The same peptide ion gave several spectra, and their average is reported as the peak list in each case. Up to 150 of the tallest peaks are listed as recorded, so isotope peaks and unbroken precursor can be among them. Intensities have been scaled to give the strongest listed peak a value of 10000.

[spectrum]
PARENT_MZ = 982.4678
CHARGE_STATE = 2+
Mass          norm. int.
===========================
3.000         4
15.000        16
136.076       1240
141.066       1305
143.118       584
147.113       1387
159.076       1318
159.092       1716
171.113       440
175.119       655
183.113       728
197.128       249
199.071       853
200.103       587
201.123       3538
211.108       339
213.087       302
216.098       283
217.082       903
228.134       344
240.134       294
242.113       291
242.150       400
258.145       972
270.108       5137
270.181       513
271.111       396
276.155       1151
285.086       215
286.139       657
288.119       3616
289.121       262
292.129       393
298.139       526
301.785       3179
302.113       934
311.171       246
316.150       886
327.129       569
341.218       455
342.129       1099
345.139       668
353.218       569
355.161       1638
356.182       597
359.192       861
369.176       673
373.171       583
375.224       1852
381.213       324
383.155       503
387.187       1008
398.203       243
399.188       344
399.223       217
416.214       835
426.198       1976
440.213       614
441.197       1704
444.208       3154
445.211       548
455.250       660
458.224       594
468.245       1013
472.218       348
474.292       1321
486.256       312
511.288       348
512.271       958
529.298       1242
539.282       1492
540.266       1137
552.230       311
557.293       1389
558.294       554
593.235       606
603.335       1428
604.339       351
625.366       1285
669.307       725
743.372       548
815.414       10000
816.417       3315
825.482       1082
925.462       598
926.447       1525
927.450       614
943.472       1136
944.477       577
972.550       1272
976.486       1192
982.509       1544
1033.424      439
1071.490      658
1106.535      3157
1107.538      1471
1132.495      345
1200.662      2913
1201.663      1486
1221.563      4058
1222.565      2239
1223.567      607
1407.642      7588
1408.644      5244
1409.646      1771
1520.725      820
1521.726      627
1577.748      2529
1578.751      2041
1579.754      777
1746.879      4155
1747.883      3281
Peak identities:
  136.076 immonium Y
  141.066 b_2-H2O
  143.118 internal GI-CO
  147.113 y_1
  159.076 b_2
  159.092 immonium W
  171.113 internal GI
  199.071 internal SE-H2O
  213.087 internal PD
  217.082 internal SE
  258.145 y_2-H2O
  270.108 b_3-H2O
  270.181 internal VGI
  271.111 b_3-H2O isotope
  276.155 y_2
  286.139 internal EVG
  288.119 b_3
  289.121 b_3 isotope
  292.129 internal YQ
  298.139 internal SEV-H2O
  302.113 internal WD
  316.150 internal SEV
  342.129 internal PDE
  359.192 a_4
  369.176 b_4-H2O
  373.171 internal SEVG
  375.224 y_3
  387.187 b_4
  399.223 internal EVGI
  416.214 a_5
  426.198 b_5-H2O
  441.197 internal PDEV
  444.208 b_5
  445.211 b_5 isotope
  472.218 internal GIWD
  474.292 y_4
  529.298 a_6
  539.282 b_6-H2O
  540.266 internal PDEVV
  557.293 b_6
  558.294 b_6 isotope
  593.235 internal WDYQ
  603.335 y_5
  604.339 y_5 isotope
  669.307 internal PDEVVE
  743.372 b_7
  815.414 y_7
  816.417 y_7 isotope
  925.462 y_8-H2O
  926.447 y_8-NH3
  927.450 y_8-NH3 isotope
  943.472 y_8
  944.477 y_8 isotope
  1106.535 y_9
  1107.538 y_9 isotope
  1132.495 b_10-NH3
  1221.563 y_10
  1222.565 y_10 isotope
  1223.567 y_10 2nd isotope
  1407.642 y_11
  1408.644 y_11 isotope
  1409.646 y_11 2nd isotope
  1520.725 y_12
  1521.726 y_12 isotope
  1577.748 y_13
  1578.751 y_13 isotope
  1579.754 y_13 2nd isotope
Best hit: ASEVGIWDYQPDEVVEK (0.99)
Chemical formula: C88H130N20O31
Calculated monoisotopic mass: 1962.9211 Da
Backbone bonds with an ion: 14 of 16
From protein: Glutamate synthase [NADPH] large chain (gltB, P09831)
Residues: 372-388
Organism: Escherichia coli

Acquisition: This sample is of Escherichia coli origin. Fragmentation | HCD.